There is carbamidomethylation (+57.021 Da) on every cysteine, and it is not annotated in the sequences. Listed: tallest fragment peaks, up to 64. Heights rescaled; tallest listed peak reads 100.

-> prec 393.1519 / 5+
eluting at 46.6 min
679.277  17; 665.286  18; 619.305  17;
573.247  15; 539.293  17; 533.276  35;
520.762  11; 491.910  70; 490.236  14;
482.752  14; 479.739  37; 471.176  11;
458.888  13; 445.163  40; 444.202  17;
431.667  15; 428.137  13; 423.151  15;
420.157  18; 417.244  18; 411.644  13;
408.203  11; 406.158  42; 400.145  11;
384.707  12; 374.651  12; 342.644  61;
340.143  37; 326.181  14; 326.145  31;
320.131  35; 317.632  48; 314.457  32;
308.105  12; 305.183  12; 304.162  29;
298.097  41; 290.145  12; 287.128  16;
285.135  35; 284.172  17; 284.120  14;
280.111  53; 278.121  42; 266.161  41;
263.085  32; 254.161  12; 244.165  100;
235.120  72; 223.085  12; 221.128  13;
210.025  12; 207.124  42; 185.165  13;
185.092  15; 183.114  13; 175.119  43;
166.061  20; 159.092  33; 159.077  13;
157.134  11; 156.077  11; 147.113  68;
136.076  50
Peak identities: y1 147.113; b3^2+ 223.085; y2-18 266.161; y4-18^2+ 278.121; a2 280.111; y2 284.172; y4^2+ 287.128; b2 308.105; b5^2+ 340.143; y5-18^2+ 342.644; b6^2+ 420.157; y6-17^2+ 423.151; y6^2+ 431.667; y3 444.202; b3 445.163; y4 573.247; b5 679.277
Candidate: CFHPHCFNCEECHK [very strong]
Molecular formula: C81H112N26O24S4; Monoisotopic mass: 1960.7226 Da; Intensity explained: 29%; Bonds covered: 9 of 13; Protein match: LIM zinc-binding domain-containing protein (NEMVEDRAFT_v1g110149, A7S9J0); Organism: Nematostella vectensis; Measured neutral mass: 1960.723 Da; Stretches of unproven order: C1-F2, P4-H5, F7-N8, C9-E10

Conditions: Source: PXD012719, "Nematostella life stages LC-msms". The specimen is from Nematostella vectensis. enzyme=trypsin. MS/MS on Q Exactive, fragmentation by HCD.